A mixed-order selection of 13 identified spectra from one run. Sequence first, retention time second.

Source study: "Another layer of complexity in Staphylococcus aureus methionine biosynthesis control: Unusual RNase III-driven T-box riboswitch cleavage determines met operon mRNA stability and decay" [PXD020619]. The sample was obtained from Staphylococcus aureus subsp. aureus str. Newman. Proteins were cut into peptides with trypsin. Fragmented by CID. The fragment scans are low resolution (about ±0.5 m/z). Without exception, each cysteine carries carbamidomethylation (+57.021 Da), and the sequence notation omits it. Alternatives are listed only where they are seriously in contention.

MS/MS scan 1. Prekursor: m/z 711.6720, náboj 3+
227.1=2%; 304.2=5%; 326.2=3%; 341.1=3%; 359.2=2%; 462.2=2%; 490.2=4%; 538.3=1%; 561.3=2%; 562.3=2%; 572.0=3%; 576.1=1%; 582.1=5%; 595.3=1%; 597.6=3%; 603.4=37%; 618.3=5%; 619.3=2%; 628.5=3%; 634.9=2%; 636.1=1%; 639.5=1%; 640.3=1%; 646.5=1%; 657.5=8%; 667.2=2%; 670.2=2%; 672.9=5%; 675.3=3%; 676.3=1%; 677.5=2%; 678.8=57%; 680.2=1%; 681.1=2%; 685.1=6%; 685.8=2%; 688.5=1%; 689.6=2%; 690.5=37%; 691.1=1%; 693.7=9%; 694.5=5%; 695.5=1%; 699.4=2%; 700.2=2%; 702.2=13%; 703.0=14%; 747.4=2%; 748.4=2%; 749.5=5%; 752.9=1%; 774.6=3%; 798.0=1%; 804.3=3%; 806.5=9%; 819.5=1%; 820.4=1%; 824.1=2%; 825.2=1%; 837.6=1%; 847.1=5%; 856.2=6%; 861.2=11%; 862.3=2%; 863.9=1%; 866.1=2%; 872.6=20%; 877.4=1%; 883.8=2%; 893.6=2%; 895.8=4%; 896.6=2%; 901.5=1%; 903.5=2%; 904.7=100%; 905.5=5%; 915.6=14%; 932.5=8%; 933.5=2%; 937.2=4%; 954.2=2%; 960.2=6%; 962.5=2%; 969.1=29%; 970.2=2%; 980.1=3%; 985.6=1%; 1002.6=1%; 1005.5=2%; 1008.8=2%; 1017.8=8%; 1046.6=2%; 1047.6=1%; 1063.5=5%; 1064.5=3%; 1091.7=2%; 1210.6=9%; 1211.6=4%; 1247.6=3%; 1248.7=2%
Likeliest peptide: VPEPVNQNIYEM(ox)NREER
Confidence: 99%
Alternatives: n/a
Peak labels: 304.2: y2+; 326.2: b3+; 490.2: y7++; 572.0: y8++; 603.4: y14+++; 618.3: b6-H2O+; 619.3: b6-H2O+ M+1; 628.5: y9++; 678.8: y16+++; 747.4: b7-NH3+; 749.5: y11++; 806.5: y12++; 856.2: y13++; 904.7: y14++; 915.6: b15++; 969.1: y15++; 980.1: b16++; 1017.8: y16++
Elution time: 43.8 minutes

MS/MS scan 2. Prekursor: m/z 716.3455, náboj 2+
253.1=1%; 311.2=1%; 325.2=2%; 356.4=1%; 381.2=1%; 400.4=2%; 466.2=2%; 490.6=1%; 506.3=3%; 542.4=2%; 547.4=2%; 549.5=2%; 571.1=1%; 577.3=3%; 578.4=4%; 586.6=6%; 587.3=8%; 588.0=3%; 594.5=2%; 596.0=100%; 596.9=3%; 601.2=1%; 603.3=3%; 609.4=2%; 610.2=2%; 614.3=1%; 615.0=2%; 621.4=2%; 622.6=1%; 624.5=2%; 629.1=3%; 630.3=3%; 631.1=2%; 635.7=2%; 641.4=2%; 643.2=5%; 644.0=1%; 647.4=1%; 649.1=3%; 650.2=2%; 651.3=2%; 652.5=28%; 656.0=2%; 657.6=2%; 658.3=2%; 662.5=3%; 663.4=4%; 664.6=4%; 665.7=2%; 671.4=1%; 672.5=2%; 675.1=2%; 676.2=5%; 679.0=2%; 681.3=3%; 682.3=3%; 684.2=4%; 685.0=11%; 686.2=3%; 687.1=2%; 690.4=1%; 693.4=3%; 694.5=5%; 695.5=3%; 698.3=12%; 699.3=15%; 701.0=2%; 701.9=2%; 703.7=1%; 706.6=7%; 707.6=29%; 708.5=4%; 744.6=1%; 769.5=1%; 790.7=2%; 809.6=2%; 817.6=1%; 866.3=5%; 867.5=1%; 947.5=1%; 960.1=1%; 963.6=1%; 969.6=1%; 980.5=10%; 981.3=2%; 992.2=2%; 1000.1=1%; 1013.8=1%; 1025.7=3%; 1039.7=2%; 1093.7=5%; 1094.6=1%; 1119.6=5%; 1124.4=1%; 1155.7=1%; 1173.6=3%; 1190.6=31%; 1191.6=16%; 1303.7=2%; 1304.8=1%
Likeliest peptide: KIPLNCEACGNR
Confidence: 99%
Alternatives: n/a
Peak labels: 506.3: y4+; 547.4: y9++; 577.3: y5+; 596.0: y10++; 652.5: y11++; 706.6: y6+; 707.6: prec-H2O++; 866.3: y7+; 867.5: y7+ M+1; 980.5: y8+; 1093.7: y9+; 1094.6: y9+ M+1; 1173.6: y10-NH3+; 1190.6: y10+; 1191.6: y10+ M+1
Elution time: 19.3 minutes

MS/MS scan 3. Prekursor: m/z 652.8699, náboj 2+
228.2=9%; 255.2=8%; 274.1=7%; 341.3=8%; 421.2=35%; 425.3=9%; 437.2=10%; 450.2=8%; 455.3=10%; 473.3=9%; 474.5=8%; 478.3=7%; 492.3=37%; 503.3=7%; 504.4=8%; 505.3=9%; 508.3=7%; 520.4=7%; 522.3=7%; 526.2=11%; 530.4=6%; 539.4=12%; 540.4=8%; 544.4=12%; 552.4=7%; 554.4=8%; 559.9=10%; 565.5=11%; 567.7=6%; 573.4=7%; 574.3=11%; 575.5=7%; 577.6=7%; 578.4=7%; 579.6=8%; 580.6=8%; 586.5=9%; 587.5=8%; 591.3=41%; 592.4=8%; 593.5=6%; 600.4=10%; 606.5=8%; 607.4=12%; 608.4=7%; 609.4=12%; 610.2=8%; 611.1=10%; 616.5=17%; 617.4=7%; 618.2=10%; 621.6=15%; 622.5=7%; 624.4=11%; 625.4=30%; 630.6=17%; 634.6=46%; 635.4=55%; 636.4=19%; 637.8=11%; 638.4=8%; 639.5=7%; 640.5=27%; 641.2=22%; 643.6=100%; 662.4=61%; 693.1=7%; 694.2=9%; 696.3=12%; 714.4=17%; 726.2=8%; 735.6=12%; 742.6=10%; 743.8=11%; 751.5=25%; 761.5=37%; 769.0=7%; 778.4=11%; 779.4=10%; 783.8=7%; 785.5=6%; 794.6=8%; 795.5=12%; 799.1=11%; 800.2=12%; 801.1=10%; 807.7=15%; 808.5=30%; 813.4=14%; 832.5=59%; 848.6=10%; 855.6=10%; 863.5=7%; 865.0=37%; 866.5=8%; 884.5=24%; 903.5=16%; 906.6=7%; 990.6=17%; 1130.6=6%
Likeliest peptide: GLGSSAAVAVAFVR
Confidence: 99%
Alternatives: n/a
Peak labels: 228.2: b3+; 274.1: y2+; 421.2: y3+; 473.3: b6+; 492.3: y4+; 526.2: b7-H2O+; 539.4: y11++; 544.4: b7+; 573.4: y5-H2O+; 574.3: y5-NH3+; 591.3: y5+; 592.4: y5+ M+1; 624.4: y13++; 625.4: b8-H2O+; 643.6: prec-H2O++; 662.4: y6+; 696.3: b9-H2O+; 714.4: b9+; 761.5: y7+; 785.5: a10+; 795.5: b10-H2O+; 813.4: b10+; 832.5: y8+; 866.5: b11-H2O+; 884.5: b11+; 903.5: y9+; 990.6: y10+; 1130.6: b13+
Elution time: 83.8 minutes

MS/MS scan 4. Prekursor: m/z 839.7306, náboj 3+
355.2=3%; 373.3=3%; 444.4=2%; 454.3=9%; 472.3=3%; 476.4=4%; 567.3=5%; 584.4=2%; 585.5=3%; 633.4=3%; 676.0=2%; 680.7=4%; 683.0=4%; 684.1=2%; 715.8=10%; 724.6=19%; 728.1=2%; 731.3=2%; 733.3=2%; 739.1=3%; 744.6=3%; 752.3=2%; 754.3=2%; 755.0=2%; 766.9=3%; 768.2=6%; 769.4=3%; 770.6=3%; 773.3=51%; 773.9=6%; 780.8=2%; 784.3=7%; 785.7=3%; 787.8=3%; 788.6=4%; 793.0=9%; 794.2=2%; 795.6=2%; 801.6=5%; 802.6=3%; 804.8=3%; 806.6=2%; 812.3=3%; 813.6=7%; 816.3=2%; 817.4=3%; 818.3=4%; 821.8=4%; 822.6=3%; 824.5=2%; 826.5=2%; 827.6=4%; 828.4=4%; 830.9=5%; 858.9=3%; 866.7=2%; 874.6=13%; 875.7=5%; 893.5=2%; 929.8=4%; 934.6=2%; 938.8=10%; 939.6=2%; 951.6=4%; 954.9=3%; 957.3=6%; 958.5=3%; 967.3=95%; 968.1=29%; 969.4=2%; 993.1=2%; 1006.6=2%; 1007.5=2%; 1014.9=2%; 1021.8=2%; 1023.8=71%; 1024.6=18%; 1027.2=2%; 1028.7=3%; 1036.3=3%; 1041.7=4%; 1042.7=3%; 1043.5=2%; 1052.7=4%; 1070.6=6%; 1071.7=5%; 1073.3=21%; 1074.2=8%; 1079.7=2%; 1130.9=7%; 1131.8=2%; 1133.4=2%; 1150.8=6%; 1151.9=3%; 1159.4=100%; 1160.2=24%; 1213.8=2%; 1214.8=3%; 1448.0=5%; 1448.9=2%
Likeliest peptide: TVGDVIGQYHPHGDSSVYEAMVR
Confidence: 99%
Alternatives: n/a
Peak labels: 355.2: b4-H2O+; 454.3: b5-H2O+; 472.3: b5+; 585.5: b6+; 724.6: y13++; 773.3: y21+++; 793.0: y14++; 874.6: y15++; 938.8: y16++; 967.3: y17++; 1023.8: y18++; 1070.6: b10+; 1071.7: b10+ M+1; 1073.3: y19++; 1159.4: y21++
Elution time: 82.3 minutes

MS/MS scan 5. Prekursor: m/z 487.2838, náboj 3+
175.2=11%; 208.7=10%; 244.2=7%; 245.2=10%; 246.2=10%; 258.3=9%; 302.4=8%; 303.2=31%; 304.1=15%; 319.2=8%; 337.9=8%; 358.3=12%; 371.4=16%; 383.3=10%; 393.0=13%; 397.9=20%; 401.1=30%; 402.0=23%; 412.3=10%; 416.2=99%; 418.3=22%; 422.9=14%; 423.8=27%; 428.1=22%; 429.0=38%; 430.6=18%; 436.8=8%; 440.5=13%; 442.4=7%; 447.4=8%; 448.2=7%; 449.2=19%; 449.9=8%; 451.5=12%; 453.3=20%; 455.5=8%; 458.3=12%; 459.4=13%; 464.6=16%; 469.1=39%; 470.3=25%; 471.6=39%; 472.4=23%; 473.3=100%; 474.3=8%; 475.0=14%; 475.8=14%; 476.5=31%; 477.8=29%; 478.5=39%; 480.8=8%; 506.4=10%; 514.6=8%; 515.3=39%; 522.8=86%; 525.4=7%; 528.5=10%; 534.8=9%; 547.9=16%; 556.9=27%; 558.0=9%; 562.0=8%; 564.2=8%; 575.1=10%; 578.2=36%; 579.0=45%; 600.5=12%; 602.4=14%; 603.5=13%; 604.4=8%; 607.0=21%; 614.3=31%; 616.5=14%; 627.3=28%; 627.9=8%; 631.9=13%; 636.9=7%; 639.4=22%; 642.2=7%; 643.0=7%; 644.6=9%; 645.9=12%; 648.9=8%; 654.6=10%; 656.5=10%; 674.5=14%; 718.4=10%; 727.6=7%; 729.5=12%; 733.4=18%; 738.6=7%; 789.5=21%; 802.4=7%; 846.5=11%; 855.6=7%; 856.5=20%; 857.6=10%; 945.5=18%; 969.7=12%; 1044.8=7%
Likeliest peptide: VHPNITAIVVPGSR
Confidence: 99%
Alternatives: n/a
Peak labels: 175.2: y1+; 244.2: y2-H2O+; 319.2: y3+; 416.2: y4+; 423.8: b8++; 473.3: b9++; 515.3: y5+; 522.8: b10++; 564.2: y11++; 614.3: y6+; 727.6: y7+; 733.4: b7+; 846.5: b8+; 945.5: b9+; 1044.8: b10+
Elution time: 62.7 minutes

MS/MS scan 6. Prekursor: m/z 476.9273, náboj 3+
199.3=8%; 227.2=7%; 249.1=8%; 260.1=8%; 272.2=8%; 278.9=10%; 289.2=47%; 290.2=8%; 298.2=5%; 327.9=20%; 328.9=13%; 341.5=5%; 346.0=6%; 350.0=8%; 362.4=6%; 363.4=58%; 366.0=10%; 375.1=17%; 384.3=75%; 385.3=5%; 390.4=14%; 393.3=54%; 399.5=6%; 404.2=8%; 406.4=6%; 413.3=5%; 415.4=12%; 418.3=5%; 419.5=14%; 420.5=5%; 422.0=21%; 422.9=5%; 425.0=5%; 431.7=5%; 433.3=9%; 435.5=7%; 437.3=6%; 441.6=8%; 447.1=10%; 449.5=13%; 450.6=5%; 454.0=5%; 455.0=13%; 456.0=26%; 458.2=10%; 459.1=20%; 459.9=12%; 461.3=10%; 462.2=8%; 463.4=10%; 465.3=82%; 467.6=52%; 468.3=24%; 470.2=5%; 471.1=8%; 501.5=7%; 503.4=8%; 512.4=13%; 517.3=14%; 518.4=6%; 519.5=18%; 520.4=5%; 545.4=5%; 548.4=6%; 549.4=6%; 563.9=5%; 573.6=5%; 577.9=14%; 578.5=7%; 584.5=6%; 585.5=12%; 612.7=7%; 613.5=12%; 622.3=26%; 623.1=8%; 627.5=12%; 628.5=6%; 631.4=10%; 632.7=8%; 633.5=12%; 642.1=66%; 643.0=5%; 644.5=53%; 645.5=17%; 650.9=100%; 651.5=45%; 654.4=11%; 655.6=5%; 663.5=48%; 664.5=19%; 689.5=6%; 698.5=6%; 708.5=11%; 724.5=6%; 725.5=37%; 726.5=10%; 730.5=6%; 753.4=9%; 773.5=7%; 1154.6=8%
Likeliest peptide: KGPFVDEHLMKK
Confidence: 99%
Alternatives: n/a
Peak labels: 384.3: y6-H2O++; 393.3: y6++; 406.4: y3+; 413.3: b4-NH3+; 415.4: y10+++; 456.0: b8++; 471.1: prec-H2O+++; 503.4: b9-H2O++; 512.4: b9++; 519.5: y4+; 520.4: y4+ M+1; 577.9: b10++; 622.3: y10++; 642.1: b11++; 644.5: b6+; 645.5: b6+ M+1; 650.9: y11++; 773.5: b7+; 1154.6: b10+
Elution time: 23.3 minutes

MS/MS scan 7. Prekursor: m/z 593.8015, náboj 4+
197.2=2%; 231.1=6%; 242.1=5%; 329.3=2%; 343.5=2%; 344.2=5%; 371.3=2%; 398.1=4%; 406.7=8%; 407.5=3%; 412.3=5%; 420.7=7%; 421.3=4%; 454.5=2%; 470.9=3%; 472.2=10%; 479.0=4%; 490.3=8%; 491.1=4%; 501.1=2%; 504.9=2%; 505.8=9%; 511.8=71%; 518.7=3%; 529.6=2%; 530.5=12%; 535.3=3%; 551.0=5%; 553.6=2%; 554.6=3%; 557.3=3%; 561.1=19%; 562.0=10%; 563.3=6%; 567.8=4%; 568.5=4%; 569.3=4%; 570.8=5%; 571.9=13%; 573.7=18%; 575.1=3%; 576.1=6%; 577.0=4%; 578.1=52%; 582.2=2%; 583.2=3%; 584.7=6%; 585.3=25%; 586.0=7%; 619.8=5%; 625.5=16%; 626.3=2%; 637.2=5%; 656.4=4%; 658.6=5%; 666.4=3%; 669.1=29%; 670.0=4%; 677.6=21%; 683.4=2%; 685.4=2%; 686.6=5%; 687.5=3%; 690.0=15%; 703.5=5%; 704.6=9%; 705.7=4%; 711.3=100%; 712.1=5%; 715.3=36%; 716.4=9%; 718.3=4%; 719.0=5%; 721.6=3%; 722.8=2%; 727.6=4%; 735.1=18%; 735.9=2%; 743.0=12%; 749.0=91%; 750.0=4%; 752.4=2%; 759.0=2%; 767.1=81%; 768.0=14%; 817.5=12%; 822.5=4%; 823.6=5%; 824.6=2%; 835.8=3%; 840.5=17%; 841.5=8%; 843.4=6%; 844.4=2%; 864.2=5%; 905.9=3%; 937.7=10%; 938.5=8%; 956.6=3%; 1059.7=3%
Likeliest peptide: KLTGVFGHPVSDRENSM(ox)TAGPR
Confidence: 99%
Alternatives: n/a
Peak labels: 242.1: b2+; 329.3: y3+; 511.8: y14+++; 625.5: y11++ or y17+++; 669.1: y12++; 677.6: y19+++; 703.5: b7+; 711.3: y20+++; 735.1: y7+; 735.9: y7+ M+1; 749.0: y21+++; 767.1: y14++; 840.5: b8+; 841.5: b8+ M+1; 937.7: y17++ or b9+
Elution time: 29.8 minutes

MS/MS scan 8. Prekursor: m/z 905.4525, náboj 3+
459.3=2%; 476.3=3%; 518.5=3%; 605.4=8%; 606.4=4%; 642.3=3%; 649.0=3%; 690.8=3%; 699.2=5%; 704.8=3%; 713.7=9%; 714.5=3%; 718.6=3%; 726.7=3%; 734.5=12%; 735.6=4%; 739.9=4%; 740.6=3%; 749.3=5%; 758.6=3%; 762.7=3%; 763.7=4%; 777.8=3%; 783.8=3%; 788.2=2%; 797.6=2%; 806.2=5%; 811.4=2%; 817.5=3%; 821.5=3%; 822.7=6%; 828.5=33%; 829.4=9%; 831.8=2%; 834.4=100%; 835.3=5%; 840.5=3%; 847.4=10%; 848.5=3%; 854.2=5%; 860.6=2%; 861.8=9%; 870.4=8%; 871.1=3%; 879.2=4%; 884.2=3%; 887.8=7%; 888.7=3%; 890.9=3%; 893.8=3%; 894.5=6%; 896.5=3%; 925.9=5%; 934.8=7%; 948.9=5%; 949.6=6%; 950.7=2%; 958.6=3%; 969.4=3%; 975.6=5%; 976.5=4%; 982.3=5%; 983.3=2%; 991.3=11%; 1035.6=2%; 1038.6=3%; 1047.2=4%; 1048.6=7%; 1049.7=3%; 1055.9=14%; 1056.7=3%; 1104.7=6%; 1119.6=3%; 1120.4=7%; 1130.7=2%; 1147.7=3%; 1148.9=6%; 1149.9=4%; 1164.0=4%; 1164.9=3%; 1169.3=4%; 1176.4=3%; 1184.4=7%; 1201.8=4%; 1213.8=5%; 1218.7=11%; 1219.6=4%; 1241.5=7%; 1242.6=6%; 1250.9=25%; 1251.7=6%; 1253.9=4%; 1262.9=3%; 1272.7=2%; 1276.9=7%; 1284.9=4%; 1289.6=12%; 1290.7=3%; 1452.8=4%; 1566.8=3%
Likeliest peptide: LTPPRQENVLNYANEQLEEQNSK
Confidence: 99%
Alternatives: n/a
Peak labels: 605.4: y5+; 606.4: y5+ M+1; 713.7: b12++; 734.5: y6+; 735.6: y6+ M+1; 828.5: y21-H2O+++; 834.4: y21+++; 840.5: y14++; 847.4: y7+; 848.5: y7+ M+1; 870.4: b15++; 958.6: y8-NH3+; 975.6: y8+; 991.3: b17++; 1035.6: b9+; 1055.9: b18++; 1104.7: y9+; 1130.7: b10-H2O+; 1218.7: y10+; 1219.6: y10+ M+1; 1250.9: y21++; 1262.9: b11+; 1289.6: y11+; 1290.7: y11+ M+1; 1452.8: y12+; 1566.8: y13+
Elution time: 77.1 minutes

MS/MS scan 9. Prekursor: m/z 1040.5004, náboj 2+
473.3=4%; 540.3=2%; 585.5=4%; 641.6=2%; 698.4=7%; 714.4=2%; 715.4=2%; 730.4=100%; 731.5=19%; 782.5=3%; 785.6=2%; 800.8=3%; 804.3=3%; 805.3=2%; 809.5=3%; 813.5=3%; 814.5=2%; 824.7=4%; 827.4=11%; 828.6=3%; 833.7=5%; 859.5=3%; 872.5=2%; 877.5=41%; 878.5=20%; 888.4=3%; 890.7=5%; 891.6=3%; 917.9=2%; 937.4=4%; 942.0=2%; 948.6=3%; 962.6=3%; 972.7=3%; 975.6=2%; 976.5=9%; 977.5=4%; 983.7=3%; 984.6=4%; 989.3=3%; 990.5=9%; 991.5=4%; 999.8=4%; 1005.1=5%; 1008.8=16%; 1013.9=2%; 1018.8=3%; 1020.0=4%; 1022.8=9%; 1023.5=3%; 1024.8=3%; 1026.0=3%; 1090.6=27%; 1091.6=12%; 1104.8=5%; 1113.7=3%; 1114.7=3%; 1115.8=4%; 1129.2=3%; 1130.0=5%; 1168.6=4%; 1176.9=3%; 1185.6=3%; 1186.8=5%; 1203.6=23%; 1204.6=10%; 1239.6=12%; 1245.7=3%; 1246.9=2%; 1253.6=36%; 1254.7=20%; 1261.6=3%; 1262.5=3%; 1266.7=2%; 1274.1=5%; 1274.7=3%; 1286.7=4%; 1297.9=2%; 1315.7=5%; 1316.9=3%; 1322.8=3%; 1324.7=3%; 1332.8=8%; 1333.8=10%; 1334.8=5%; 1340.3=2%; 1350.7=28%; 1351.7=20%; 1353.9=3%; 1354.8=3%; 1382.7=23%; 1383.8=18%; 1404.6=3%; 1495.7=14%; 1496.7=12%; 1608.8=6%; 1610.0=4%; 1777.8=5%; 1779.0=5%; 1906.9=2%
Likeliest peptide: IWDGLLEYNVM(ox)PCGLGAR
Confidence: 99%
Alternatives: n/a
Peak labels: 473.3: y5+; 585.5: b5+; 698.4: b6+; 730.4: y7+; 731.5: y7+ M+1; 809.5: b7-H2O+; 827.4: b7+; 828.6: b7+ M+1; 859.5: y8-H2O+; 877.5: y8+; 878.5: y8+ M+1; 962.6: a8+; 976.5: y9+; 977.5: y9+ M+1; 990.5: b8+; 991.5: b8+ M+1; 1090.6: y10+; 1091.6: y10+ M+1; 1185.6: b10-H2O+; 1203.6: b10+; 1204.6: b10+ M+1; 1253.6: y11+; 1254.7: y11+ M+1; 1332.8: b11-H2O+; 1333.8: b11-NH3+; 1334.8: b11-NH3+ M+1; 1350.7: b11+; 1351.7: b11+ M+1; 1382.7: y12+; 1383.8: y12+ M+1; 1495.7: y13+; 1496.7: y13+ M+1; 1608.8: y14+; 1610.0: y14+ M+1; 1777.8: b15+; 1779.0: b15+ M+1
Elution time: 120.6 minutes

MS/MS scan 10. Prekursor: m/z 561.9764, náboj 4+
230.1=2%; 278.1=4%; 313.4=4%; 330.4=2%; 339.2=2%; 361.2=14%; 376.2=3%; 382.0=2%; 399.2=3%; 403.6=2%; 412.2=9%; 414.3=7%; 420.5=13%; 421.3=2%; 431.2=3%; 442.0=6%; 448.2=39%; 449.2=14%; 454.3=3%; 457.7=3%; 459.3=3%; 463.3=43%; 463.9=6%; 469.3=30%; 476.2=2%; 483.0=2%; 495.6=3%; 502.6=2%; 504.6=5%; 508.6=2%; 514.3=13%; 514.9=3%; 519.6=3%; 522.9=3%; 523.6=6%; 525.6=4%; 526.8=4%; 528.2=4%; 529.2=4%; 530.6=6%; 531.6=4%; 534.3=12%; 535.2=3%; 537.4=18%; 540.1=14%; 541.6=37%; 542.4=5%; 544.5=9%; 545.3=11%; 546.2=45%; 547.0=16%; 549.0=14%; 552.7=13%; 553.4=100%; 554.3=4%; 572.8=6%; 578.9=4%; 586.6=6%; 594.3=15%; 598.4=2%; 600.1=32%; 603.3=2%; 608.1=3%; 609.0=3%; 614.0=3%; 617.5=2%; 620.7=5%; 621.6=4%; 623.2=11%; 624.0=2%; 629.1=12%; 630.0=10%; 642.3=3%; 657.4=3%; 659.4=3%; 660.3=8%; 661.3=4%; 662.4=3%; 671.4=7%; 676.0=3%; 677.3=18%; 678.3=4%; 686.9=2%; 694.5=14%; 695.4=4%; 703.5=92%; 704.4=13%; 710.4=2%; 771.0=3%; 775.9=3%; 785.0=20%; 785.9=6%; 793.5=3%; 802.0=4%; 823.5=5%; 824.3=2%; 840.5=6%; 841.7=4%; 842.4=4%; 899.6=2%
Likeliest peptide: HM(ox)HGFGSHTYSM(ox)YNDSGER
Confidence: 99%
Alternatives: n/a
Peak labels: 361.2: y3+; 420.5: b11+++ or y7++; 448.2: y4+; 449.2: y4+ M+1; 469.3: b12+++; 546.2: y5-NH3+; 600.1: b15+++; 629.1: b16+++; 660.3: y6-NH3+; 661.3: y6-NH3+ M+1; 677.3: y6+; 678.3: y6+ M+1; 694.5: b12-H2O++; 703.5: b12++ or y18+++; 785.0: b13++; 840.5: y7+; 841.7: y7+ M+1
Elution time: 16.0 minutes

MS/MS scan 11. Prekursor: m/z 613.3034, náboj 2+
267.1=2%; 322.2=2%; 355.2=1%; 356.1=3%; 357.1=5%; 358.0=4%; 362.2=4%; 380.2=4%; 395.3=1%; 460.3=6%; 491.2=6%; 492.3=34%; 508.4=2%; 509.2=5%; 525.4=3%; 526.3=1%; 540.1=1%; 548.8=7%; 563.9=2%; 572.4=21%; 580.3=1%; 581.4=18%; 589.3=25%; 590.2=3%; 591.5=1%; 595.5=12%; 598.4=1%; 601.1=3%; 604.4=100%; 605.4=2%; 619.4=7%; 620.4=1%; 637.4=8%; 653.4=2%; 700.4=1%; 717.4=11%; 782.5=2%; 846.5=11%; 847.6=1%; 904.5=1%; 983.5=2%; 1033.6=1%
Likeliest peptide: EIHEQPAVM(ox)R
Confidence: 99%
Alternatives: n/a
Peak labels: 322.2: y2+; 362.2: b3-H2O+; 380.2: b3+; 491.2: b4-H2O+; 492.3: y4+; 509.2: b4+; 548.8: y9++; 572.4: y5-NH3+; 589.3: y5+; 590.2: y5+ M+1; 604.4: prec-H2O++; 619.4: b5-H2O+; 637.4: b5+; 717.4: y6+; 846.5: y7+; 847.6: y7+ M+1; 904.5: b8+
Elution time: 15.3 minutes

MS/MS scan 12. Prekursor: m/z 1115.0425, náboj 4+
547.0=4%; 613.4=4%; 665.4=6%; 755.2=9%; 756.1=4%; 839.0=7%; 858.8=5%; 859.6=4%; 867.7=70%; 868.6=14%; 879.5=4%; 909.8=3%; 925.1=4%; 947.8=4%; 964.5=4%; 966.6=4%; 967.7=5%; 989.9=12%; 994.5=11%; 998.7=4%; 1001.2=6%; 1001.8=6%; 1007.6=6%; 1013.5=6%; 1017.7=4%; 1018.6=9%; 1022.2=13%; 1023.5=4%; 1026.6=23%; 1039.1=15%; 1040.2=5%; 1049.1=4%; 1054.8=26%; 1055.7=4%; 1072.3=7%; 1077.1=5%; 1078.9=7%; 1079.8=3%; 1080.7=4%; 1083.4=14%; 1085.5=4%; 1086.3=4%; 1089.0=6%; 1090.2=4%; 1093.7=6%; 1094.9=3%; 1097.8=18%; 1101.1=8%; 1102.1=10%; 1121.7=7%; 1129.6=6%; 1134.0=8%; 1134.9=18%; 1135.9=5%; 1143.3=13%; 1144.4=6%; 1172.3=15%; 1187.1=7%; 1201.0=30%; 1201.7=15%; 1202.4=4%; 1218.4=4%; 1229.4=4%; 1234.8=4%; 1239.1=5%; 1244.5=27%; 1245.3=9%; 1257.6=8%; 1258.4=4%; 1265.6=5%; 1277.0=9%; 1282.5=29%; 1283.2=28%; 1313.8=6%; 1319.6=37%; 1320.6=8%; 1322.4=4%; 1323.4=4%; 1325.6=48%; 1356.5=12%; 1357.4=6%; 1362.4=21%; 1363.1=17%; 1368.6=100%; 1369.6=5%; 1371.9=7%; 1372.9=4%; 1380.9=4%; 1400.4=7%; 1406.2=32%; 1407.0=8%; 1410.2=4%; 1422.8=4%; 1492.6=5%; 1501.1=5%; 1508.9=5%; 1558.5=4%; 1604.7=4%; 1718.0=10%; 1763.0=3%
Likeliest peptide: ELIEQDESITSVLTKEELDECFDPKHHLNQVDTIFER
Confidence: 99%
Alternatives: n/a
Peak labels: 613.4: b5+; 665.4: y5+; 755.2: y12++; 867.7: y14++; 879.5: y7+; 1007.6: y8+; 1134.0: y18-H2O++; 1143.3: y18++; 1172.3: y29+++; 1201.0: y19++ or y30+++; 1234.8: y10+; 1282.5: y32+++; 1363.1: b23++; 1406.2: y35+++
Elution time: 126.0 minutes

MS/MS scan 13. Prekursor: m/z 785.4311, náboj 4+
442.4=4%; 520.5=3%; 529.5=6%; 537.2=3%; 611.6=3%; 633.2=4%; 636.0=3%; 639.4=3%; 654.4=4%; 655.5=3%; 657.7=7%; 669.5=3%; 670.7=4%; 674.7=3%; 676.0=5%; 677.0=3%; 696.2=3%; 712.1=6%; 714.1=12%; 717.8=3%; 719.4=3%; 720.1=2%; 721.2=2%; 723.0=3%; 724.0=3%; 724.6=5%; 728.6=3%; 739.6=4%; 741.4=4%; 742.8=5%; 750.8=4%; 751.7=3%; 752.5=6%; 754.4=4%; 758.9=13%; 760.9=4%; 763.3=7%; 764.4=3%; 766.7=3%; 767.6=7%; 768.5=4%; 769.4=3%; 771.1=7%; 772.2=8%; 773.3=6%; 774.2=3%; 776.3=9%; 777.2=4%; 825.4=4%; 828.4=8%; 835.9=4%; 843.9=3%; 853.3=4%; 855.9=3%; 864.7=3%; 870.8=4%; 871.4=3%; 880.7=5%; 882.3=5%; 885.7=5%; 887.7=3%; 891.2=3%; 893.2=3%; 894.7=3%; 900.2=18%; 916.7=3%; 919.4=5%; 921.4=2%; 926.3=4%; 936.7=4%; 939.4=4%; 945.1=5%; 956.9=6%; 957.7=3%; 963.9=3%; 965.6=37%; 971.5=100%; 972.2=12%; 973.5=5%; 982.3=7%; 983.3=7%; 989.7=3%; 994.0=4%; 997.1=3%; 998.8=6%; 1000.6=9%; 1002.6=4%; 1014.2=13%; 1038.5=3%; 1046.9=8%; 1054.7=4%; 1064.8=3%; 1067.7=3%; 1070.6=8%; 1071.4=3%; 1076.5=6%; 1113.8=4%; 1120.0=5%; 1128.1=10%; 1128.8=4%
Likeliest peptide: VKPGLYDKIEGIDQLDKIIDIDQSPIGR
Confidence: 99%
Alternatives: n/a
Peak labels: 714.1: b19+++; 772.2: y7+; 900.2: b24+++; 965.6: y26-H2O+++ or y26-NH3+++; 971.5: y26+++; 1000.6: y9+; 1070.6: b19++; 1128.1: b20++
Elution time: 121.2 minutes